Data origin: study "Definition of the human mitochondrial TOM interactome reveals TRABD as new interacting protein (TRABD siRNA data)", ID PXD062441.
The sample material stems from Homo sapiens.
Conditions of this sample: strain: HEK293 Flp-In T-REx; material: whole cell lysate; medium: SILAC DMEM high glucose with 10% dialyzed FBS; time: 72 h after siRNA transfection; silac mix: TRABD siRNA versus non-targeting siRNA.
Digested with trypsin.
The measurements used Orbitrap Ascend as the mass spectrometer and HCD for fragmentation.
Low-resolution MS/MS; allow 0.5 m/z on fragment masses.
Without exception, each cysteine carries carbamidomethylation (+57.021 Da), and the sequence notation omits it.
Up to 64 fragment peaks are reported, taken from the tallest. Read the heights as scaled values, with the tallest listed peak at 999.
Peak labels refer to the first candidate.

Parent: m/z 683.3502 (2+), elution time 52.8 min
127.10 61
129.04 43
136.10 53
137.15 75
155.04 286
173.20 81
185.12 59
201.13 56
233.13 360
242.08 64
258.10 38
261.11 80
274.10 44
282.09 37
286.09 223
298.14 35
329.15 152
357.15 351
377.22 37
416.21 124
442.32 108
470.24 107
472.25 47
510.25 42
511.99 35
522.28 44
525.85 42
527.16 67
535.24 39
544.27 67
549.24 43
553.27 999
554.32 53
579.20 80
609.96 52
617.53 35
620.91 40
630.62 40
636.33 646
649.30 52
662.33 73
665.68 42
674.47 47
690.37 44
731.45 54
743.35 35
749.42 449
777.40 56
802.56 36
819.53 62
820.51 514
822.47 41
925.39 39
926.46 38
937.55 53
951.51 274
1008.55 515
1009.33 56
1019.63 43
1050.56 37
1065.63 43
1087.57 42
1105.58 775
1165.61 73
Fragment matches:
y11^2: 553.27
y11: 1105.58
y6: 636.33
y10: 1008.55
y8: 820.51
y7: 749.42
a2: 233.13
y1: 155.04
y9: 951.51
y3: 329.15
y4: 416.21
b2: 261.11
y5: 579.20
y1-H2O: 137.15
y2: 242.08
y7-H2O: 731.45
imm. Y: 136.10
y12^2: 609.96
prec-H2O^2: 674.47
b10-H2O: 1019.63
y11-H2O: 1087.57
y8-H2O: 802.56
Best candidate: FLPGMAIGYSSSK[Label:13C(6)15N(2)]
Assignment confidence: high, 99%
Runners-up: none close
Mods: a heavy SILAC label on K13
Molecular formula: C56[13C]6H96N12[15N]2O18S
Theoretical neutral mass: 1364.6890 Da
Mass error: -2.3 ppm
Matched intensity: 69%
Cleavages seen: 12 of 12
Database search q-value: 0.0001
Source protein: Spermidine synthase (SRM, P19623)
Protein positions: 136-148
Species: Homo sapiens
Observed mass: 1364.686 Da
Order not shown by the fragments: none